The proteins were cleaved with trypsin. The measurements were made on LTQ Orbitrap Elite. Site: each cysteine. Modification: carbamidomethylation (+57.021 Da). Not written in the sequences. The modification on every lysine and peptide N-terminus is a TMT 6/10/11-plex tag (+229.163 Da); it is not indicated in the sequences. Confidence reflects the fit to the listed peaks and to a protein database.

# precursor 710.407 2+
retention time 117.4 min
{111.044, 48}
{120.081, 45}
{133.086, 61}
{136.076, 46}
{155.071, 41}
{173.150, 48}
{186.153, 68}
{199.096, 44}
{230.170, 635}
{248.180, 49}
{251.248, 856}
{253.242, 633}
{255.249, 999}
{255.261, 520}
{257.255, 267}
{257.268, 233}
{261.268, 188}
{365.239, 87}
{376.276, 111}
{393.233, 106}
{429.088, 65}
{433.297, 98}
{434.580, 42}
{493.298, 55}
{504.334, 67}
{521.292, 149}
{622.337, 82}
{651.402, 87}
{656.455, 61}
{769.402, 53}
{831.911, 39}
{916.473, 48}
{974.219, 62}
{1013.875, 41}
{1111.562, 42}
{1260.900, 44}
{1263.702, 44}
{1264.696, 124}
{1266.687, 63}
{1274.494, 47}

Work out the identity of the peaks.
imm(F) (120.081); imm(Y) (136.076); tag ion (230.170); a1 (365.239); y1 (376.276); b1 (393.233); y2 (433.297); a2 (493.298); y3 (504.334); b2 (521.292); b3 (622.337); y4 (651.402); b4 (769.402); b5 (916.473)

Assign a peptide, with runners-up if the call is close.
YQTFFAGK
Assignment confidence: confident
Alternative assignments: none close